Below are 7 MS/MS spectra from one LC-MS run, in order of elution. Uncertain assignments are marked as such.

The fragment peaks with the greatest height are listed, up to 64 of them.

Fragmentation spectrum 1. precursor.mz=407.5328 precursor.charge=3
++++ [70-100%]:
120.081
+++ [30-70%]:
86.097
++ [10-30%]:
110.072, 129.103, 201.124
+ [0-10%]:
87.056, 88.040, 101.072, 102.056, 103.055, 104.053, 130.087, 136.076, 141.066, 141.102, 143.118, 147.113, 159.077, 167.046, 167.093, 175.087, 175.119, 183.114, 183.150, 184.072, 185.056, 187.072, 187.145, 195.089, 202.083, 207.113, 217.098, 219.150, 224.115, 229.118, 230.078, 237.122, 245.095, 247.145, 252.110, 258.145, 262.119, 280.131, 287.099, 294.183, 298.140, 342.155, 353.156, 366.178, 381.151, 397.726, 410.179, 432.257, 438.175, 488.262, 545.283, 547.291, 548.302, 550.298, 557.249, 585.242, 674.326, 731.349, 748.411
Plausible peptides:
1. FNDLGEGH(+57.02)FK | 0.75
Identified fragments: L/I immonium at 86.097; N immonium at 87.056; D immonium at 88.040; E immonium at 102.056; H immonium at 110.072; F immonium at 120.081; y1-H2O at 129.103; y1-NH3 at 130.087; y1 at 147.113; internal GE-CO at 159.077; internal GE at 187.072; internal DL-CO at 201.124; internal ND-CO at 202.083; internal GH(+57.02)-CO at 224.115; internal DL at 229.118; internal ND at 230.078; b2-NH3 at 245.095; internal GH(+57.02) at 252.110; b2 at 262.119; y2 at 294.183; internal H(+57.02)F at 342.155; y6^2+ at 366.178; internal EGH(+57.02) at 381.151; internal GEGH(+57.02) at 438.175; y3 at 488.262; y4 at 545.283; y5 at 674.326; y6 at 731.349

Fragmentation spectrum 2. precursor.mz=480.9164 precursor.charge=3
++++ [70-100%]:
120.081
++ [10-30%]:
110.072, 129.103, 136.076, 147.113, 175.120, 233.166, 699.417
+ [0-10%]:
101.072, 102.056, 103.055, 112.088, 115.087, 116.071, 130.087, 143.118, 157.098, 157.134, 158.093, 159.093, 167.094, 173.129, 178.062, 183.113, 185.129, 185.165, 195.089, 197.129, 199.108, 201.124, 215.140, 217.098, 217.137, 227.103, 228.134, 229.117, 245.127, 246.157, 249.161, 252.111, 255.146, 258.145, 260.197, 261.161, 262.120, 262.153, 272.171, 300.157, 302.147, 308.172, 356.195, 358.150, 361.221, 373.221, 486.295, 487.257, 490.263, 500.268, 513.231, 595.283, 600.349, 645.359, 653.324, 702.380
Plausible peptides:
1. FIGH(+57.02)YLYEVSR | 0.60
2. (+57.02)-FIGHYLYEVSR | 0.10
The peaks do not settle the modification site.
Identified fragments (best match): E immonium at 102.056; H immonium at 110.072; R-NH3 immonium at 112.088; F immonium at 120.081; Y immonium at 136.076; y1-NH3 at 158.093; y1 at 175.120; internal EV-CO at 201.124; internal EV at 229.117; a2 at 233.166; y2-NH3 at 245.127; internal GH(+57.02) at 252.111; b2 at 261.161; y2 at 262.153; internal H(+57.02)Y at 358.150; y3 at 361.221; y4 at 490.263; y5 at 653.324

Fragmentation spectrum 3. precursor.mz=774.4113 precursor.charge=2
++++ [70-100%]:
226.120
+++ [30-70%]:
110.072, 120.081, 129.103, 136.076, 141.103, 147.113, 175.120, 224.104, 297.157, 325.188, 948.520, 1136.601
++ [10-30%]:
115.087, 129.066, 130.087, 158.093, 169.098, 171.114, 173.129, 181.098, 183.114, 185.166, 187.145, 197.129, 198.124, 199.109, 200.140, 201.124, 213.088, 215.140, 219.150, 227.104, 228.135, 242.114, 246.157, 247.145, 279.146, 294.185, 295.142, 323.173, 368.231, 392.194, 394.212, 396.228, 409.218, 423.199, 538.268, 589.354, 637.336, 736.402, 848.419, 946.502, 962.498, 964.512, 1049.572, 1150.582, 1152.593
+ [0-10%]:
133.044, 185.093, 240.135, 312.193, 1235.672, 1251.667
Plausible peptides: no confident match

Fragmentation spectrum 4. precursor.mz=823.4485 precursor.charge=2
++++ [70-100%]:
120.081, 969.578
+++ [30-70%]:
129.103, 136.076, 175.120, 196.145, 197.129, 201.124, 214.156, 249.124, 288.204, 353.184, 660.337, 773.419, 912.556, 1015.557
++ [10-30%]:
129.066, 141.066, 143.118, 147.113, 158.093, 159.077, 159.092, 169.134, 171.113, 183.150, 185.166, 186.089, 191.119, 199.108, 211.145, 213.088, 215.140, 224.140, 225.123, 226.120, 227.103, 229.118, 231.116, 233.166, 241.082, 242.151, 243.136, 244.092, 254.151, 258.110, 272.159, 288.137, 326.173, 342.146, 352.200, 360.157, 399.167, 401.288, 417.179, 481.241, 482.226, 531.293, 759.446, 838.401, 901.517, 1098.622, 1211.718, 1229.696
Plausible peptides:
1. EFTGLEPIVSD(+57.02)IIR | 0.35
Identified fragments: F immonium at 120.081; y1-NH3 at 158.093; y1 at 175.120; a2 at 249.124; y2 at 288.204; b3-H2O at 360.157; y3 at 401.288; b4-H2O at 417.179; y6 at 759.446; y8 at 969.578; y9 at 1098.622

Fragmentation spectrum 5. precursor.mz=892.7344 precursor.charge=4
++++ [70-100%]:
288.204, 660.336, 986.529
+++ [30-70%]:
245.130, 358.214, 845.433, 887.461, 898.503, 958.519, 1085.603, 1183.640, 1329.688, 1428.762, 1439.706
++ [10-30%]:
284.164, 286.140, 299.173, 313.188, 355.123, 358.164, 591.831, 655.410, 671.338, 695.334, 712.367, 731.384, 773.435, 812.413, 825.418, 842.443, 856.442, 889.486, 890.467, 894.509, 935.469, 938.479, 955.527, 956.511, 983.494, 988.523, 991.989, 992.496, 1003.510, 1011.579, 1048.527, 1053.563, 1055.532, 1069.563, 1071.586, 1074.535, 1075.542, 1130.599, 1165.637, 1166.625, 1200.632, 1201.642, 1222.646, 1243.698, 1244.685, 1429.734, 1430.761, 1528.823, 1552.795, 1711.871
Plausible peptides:
1. KIVTGGVQDLGDITTLEDPSVVEEILNAFQTHK isolated at M+1 | 0.90
Identified fragments: internal DLG at 286.140; internal LNA at 299.173; internal LED at 358.164; b7 at 655.410; y5 at 660.336; y6 at 731.384; y7 at 845.433; y15^2+ at 856.442; y24^3+ at 890.467; b9 at 898.503; y8 at 958.519; b10 at 1011.579; y9 at 1071.586; b12-H2O at 1165.637; b12-NH3 at 1166.625; b12 at 1183.640; y10 at 1200.632; y10 iso1 at 1201.642; y11 at 1329.688; y12 at 1428.762; y15 at 1711.871

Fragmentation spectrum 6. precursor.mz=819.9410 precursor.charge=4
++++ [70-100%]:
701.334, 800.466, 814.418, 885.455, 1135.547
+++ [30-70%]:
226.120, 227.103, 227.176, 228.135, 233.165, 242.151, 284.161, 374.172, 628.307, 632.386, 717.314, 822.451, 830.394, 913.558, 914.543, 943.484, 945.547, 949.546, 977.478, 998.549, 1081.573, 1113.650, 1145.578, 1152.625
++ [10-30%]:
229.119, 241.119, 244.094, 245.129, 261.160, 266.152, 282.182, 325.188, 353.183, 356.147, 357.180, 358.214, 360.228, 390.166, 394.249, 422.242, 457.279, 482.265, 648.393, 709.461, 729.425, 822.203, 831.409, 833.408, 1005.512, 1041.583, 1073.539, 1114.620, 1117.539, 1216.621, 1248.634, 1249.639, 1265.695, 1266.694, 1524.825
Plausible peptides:
1. LAASATNSNIFISPVSISTALAM(+15.99)LALGSSGHTR isolated at M+2 | 0.90
Identified fragments: internal ALG at 242.151; internal SPV-H2O at 266.152; internal SPV at 284.161; b4-H2O at 325.188; y7 at 701.334; y8 at 814.418; b9 at 830.394; y9 at 885.455; b10 at 943.484; y10 at 998.549; b11-NH3 at 1073.539; y11-CH4SO at 1081.573; y11 at 1145.578; y12 at 1216.621; y13-CH4SO at 1265.695; y13-CH4SO iso1 at 1266.694; y16-CH4SO at 1524.825

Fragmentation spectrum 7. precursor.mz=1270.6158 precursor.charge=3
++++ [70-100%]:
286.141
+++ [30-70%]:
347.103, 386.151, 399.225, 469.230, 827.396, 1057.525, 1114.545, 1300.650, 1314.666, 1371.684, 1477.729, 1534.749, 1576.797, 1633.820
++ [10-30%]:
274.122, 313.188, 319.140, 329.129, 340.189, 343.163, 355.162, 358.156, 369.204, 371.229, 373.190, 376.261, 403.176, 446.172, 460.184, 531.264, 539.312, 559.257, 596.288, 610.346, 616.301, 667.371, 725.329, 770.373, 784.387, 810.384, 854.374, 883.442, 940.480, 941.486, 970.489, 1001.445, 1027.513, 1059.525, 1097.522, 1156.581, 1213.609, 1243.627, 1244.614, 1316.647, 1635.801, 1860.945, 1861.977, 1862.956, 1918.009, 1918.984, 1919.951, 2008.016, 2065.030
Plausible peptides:
1. ADVLC(+57.02)PAGC(+57.02)PLEEFSVFGNIVYASVSSIC(+57.02)GAAVH(+57.02)R | 0.70
Identified fragments: internal LC(+57.02) at 274.122; b3 at 286.141; internal FGN at 319.140; internal C(+57.02)PA at 329.129; internal PLE at 340.189; y2 at 369.204; a4 at 371.229; internal VLC(+57.02) at 373.190; internal C(+57.02)PAG at 386.151; b4 at 399.225; internal PLEE at 469.230; a5 at 531.264; y4 at 539.312; b5 at 559.257; internal PAGC(+57.02)PL at 596.288; y5 at 610.346; internal PLEEF at 616.301; y6 at 667.371; y7 at 827.396; y8 at 940.480; y8 iso1 at 941.486; y9 at 1027.513; y10-NH3 at 1097.522; y10 at 1114.545; y11 at 1213.609; y12 at 1300.650; y13 at 1371.684; y14 at 1534.749; y15 at 1633.820; y17 at 1860.945; y19 at 2065.030

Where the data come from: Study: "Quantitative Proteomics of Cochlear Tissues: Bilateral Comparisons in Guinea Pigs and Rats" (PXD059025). The study's record names Rattus norvegicus and Cavia porcellus. Conditions of this sample: run type: fraction series; material: cochlea (whole tissue); health: healthy; extract: SDS-PAGE in-gel trypsin digest; fraction: gel slice 4. Digestion protease: trypsin. Which instrument and fragmentation? Q Exactive and HCD.